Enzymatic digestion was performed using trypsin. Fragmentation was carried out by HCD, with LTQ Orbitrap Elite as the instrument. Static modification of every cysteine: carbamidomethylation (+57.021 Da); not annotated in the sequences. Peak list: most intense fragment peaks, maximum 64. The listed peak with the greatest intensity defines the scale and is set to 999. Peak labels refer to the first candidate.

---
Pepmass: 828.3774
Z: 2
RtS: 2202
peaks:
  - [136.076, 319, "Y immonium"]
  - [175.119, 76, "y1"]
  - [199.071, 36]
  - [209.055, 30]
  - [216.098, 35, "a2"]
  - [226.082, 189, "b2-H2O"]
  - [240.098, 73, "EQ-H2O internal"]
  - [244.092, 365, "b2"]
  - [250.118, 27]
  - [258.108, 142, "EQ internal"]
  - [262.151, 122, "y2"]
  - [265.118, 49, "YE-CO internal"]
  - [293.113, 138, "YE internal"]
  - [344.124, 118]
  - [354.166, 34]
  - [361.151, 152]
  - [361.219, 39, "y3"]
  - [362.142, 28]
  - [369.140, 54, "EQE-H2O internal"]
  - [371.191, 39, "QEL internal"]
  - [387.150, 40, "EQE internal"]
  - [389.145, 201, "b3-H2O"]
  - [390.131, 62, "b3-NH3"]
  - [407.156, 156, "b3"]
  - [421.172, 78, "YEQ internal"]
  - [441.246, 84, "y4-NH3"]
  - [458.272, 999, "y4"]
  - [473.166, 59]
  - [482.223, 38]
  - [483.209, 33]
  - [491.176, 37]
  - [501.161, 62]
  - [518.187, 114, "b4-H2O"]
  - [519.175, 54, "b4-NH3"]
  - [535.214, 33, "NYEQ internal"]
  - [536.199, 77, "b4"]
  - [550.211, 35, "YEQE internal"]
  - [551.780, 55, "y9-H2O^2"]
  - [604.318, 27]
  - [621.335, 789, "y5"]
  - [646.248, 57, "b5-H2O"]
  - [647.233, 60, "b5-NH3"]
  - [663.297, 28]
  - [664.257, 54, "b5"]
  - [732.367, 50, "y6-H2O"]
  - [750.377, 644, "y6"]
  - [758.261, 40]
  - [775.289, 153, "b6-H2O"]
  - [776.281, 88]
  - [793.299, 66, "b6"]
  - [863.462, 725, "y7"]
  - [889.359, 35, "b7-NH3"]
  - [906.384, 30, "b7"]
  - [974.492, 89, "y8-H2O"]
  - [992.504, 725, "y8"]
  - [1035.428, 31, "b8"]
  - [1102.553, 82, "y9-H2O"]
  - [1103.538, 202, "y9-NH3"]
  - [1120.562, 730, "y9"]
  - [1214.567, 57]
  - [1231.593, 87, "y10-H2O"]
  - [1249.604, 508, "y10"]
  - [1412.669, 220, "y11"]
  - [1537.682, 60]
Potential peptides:
1. ENYEQELEYPVSR, 0.99
Modifications: none | Elemental formula: C72H106N18O27 | Calculated monoisotopic mass: 1654.7475 Da | Precursor error: -4.4 ppm | Explained intensity: 90% | Bonds covered: 11 of 12 | Order taken from the database: E1-N2